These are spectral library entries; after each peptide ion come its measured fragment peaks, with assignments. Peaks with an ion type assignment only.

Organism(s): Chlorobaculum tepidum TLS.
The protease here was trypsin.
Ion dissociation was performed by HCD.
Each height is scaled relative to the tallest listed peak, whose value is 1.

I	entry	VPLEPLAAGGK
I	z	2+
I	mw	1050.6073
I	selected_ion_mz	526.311
Product m/z;Abund;ion
183.149;0.37;internal-PL-CO
197.128;0.17;b2
204.134;0.04;y2
211.144;0.39;internal-PL
215.139;0.10;internal-LE-CO
243.134;0.07;internal-LE
261.156;0.08;y3
282.181;0.04;internal-PLA
310.212;0.04;b3
332.193;0.11;y4
340.186;0.29;internal-PLE
403.230;0.10;y5
439.255;0.08;b4
476.777;0.66;y10^2
516.313;0.07;y6
613.366;1.00;y7
724.398;0.17;y8-H2O
742.408;0.46;y8
855.493;0.48;y9
952.544;0.13;y10
Est. probability: 0.99

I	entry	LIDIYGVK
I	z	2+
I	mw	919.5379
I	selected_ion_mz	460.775
Product m/z;Abund;ion
199.180;1.00;a2
201.123;0.19;internal-ID-CO
221.092;0.07;internal-YG
227.175;0.12;b2
229.118;0.18;internal-ID
246.181;0.12;y2
249.160;0.06;internal-IY-CO
277.155;0.04;internal-IY
303.203;0.33;y3
320.160;0.03;internal-YGV
334.176;0.04;internal-IYG
342.202;0.10;b3
392.182;0.09;internal-DIY
449.203;0.36;internal-DIYG
466.266;0.41;y4
579.349;0.16;y5
694.376;0.95;y6
807.459;0.28;y7
Est. probability: 0.99

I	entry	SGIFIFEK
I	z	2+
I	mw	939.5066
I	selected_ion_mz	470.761
Product m/z;Abund;ion
240.133;0.18;b3-H2O
258.144;0.56;b3
276.155;0.37;y2
374.243;0.09;internal-IFI
405.212;0.06;b4
408.228;0.15;internal-FIF
423.223;0.95;y3
536.307;0.39;y4
683.374;1.00;y5
796.459;0.07;y6
853.482;0.15;y7
Est. probability: 0.99